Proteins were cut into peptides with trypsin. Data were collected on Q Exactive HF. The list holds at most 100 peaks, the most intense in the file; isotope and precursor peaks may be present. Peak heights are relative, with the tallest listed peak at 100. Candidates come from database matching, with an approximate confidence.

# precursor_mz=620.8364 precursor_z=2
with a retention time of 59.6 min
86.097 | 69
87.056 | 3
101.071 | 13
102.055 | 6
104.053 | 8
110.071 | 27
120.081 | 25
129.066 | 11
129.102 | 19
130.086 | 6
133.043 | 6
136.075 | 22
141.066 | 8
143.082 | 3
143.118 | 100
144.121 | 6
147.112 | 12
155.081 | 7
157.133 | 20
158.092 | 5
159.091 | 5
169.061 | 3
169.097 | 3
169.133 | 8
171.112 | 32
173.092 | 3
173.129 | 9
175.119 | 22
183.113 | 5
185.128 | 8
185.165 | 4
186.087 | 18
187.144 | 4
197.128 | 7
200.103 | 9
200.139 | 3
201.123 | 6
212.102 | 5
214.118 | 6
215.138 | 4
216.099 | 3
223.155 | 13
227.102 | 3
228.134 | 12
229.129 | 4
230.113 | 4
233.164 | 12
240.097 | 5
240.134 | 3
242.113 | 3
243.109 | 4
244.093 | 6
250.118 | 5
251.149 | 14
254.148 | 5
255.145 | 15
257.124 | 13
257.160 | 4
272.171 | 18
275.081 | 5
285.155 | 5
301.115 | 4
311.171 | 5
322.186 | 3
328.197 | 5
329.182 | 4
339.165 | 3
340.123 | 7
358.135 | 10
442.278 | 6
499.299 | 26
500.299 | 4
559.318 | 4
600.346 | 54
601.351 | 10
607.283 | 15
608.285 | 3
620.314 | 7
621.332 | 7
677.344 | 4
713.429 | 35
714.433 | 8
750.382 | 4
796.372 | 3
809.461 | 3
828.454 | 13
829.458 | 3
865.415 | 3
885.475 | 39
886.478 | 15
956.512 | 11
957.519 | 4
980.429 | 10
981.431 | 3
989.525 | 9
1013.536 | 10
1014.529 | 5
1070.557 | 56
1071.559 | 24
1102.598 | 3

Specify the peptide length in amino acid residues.
The peptide has 14 residues.

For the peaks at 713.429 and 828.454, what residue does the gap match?
Observed difference: 115.025. Matching residue: aspartate (D). Residue mass: 115.027.

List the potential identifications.
1. AVGGAGDITGGLPR [very high]

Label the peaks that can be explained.
  175.119 y1
  272.171 y2
  442.278 y4
  499.299 y5
  600.346 y6
  713.429 y7
  828.454 y8
  885.475 y9
  956.512 y10
  1013.536 y11
  1070.557 y12
  171.112 b2
  228.134 b3
  285.155 b4
  158.092 y1-NH3
  255.145 y2-NH3
  143.118 a2
  200.139 a3
  257.160 a4
  101.071 internal-GA-CO
  129.066 internal-GA
  186.087 internal-GGA
  187.144 internal-IT-CO
  197.128 internal-IT-H2O
  214.118 internal-VGG
  215.138 internal-IT
  216.099 internal-TGG
  243.109 internal-GGAG
  244.093 internal-AGD
  301.115 internal-GAGD
  329.182 internal-ITGG
  86.097 imm. L/I
  144.121 a2 isotope
  500.299 y5 isotope
  601.351 y6 isotope
  714.433 y7 isotope
  829.458 y8 isotope
  886.478 y9 isotope
  957.519 y10 isotope
  1071.559 y12 isotope

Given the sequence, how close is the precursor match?
Since the calculated m/z is 620.8359, the error works out to +0.9 ppm.